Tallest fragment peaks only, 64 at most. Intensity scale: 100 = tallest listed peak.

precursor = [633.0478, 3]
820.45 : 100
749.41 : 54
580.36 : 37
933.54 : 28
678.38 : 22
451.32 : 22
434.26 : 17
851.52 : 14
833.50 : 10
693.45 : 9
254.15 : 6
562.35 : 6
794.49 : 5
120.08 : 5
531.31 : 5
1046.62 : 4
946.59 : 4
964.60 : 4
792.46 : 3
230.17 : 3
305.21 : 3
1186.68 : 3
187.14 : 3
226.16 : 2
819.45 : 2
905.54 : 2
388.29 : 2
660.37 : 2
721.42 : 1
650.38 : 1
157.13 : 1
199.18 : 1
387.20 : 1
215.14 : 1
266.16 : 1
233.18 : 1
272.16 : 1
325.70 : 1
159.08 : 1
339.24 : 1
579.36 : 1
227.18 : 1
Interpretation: (+304.21)-EPFAAILGTLEK(+304.21)
Reliability: 99%
Error: -0.1 ppm
Matched intensity: 96%
Backbone bonds with an ion: 11 of 11
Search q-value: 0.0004
Observed mass: 1896.122 Da
Order not shown by the fragments: none
Matched peaks: 120.08: Imm-F; 159.08: internal GT; 187.14: internal TL-CO; 199.18: internal IL-CO; 215.14: internal TL; 227.18: internal IL; 254.15: internal LGT-H2O; 272.16: internal LGT; 305.21: whole tag; 387.20: internal PFAA; 434.26: b1; 451.32: y1; 531.31: b2; 562.35: y2-H2O; 580.36: y2; 650.38: a3; 660.37: b3-H2O; 678.38: b3; 693.45: y3; 721.42: a4; 749.41: b4; 792.46: a5; 794.49: y4; 820.45: b5; 833.50: y5-H2O; 851.52: y5; 905.54: a6; 933.54: b6; 946.59: y6-H2O; 964.60: y6; 1046.62: b7; 1186.68: b9-H2O

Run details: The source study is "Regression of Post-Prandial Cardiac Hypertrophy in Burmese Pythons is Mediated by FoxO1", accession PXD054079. Species: Python bivittatus. Proteins were digested with trypsin. Spectra were acquired on Q Exactive HF-X. Where isotope peaks gave a fragment's charge, it was converted to its singly charged m/z.